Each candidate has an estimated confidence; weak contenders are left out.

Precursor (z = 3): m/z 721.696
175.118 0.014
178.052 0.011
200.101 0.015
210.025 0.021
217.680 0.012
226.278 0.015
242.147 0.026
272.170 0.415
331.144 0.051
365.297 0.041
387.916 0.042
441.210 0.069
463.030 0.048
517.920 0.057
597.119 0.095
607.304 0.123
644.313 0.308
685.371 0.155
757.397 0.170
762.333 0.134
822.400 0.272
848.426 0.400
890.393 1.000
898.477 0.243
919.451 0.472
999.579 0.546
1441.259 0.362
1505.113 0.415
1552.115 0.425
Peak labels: y(1) (175.12), y(2) (272.17), y(6) (685.37), y(7) (848.43), y(8) (919.45), b(7) (762.33), b(9) (890.39), internal IQ (242.15)
Candidate sequences:
1. TPEVDGYGAIQIAYGQIDPR (90%)
Theoretical neutral mass: 2162.0644 Da
Share of listed intensity explained: 44%
Backbone bonds with an ion: 7 of 19
Protein: Large ribosomal subunit protein uL3 (rplC, A0AAI8ZK23)
Taxon: Clavibacter nebraskensis
Observed mass: 2162.066 Da
Stretches of unproven order: T1-Y7, G8-A9, I10-I12, G15-D18

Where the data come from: This sample is of Clavibacter nebraskensis NCPPB 2581 origin. Digestion protease: trypsin. Acquired on Q Exactive.